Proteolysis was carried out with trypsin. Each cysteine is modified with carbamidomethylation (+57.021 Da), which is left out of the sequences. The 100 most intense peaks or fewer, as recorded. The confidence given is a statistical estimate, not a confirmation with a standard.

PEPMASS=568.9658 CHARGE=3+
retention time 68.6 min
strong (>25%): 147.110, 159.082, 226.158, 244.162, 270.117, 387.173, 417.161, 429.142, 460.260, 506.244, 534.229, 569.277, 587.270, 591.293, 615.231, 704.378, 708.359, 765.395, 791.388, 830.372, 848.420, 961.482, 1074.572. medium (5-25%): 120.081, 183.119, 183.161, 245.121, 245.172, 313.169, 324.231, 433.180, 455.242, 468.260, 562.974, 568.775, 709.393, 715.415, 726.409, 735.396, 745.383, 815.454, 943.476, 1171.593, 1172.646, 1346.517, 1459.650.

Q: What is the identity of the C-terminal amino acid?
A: K, that is, lysine.

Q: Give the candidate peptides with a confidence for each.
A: GTEVFPILGSLMTDPK
Probability: 0.99

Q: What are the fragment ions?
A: 120.081 [Imm-F], 147.110 [y1+], 159.082 [b2+], 244.162 [y2+], 245.121 [int. FP], 270.117 [b3-H2O+], 387.173 [b4+], 534.229 [b5+], 562.974 [prec-H2O+++], 591.293 [y5+], 704.378 [y6+], 709.393 [y13++], 726.409 [b7-H2O+], 765.395 [y14-NH3++], 791.388 [y7+], 815.454 [y15-H2O++], 830.372 [y8-H2O+], 848.420 [y8+], 943.476 [y9-H2O+], 961.482 [y9+], 1074.572 [y10+], 1171.593 [y11+]

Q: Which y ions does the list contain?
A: y1, y2, y5, y6, y7, y8, y9, y10, y11 and y13.